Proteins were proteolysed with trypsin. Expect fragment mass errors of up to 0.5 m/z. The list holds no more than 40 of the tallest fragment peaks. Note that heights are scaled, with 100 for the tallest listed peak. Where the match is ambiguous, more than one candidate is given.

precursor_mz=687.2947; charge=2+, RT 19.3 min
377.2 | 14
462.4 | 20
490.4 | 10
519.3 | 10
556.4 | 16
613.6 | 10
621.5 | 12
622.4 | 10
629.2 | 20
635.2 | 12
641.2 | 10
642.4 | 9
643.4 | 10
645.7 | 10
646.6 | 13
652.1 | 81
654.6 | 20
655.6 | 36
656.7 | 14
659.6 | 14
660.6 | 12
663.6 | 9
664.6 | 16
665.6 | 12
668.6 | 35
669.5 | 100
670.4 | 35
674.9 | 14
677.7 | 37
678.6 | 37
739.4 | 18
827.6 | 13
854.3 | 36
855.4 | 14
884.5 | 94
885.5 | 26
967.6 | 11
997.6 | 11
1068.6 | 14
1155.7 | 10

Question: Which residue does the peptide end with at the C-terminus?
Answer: K, that is, lysine.

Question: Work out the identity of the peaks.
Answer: 664.6: y6, 827.6: y7 +M[Dioxidation], 884.5: y8 +G, 997.6: y9 +I, 556.4: y10(2+) +N, 377.2: b3 +FDN, 490.4: b4 +I, 519.3: a5, 462.4: a4 or y4-17, 885.5: y8 iso1

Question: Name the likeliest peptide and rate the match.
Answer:
* FDNIGM[Dioxidation]NAM[Oxidation]ANK, good, 90%

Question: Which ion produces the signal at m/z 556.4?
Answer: Ion y10(2+) is the peak at m/z 556.4: the last 10 residues (NIGMNAMANK), charge 2+.

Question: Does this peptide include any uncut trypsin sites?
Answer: No.

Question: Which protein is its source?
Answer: CCAAT/enhancer-binding protein zeta (CEBPZ, Q03701), residues 994 to 1005.

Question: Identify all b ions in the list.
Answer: b3 and b4.